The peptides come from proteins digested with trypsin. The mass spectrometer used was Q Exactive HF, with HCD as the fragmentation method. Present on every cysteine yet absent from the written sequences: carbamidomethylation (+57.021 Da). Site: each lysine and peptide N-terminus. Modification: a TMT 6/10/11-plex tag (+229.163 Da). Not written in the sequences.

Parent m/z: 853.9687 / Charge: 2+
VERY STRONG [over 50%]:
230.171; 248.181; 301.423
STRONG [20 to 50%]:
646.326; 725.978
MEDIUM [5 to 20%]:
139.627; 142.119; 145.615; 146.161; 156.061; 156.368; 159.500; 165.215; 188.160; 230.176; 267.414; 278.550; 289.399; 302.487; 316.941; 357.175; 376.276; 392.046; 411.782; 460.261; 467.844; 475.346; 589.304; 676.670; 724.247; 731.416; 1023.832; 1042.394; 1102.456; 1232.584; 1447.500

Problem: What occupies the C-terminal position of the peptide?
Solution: Residue: lysine (K).

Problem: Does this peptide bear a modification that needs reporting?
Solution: None.

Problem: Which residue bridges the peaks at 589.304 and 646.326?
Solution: Delta = 57.022; match: glycine (G) (residue mass 57.021).

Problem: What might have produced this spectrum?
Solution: TEEGLTEENVK, very strong, 99%

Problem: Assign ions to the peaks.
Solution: tag ion (230.17), y1 (376.28), b2 (460.26), y2 (475.35), b3 (589.30), b4 (646.33), b9 (1232.58)

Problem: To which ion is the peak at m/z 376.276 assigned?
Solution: m/z 376.276: y1, the last residue (K), charge 1+.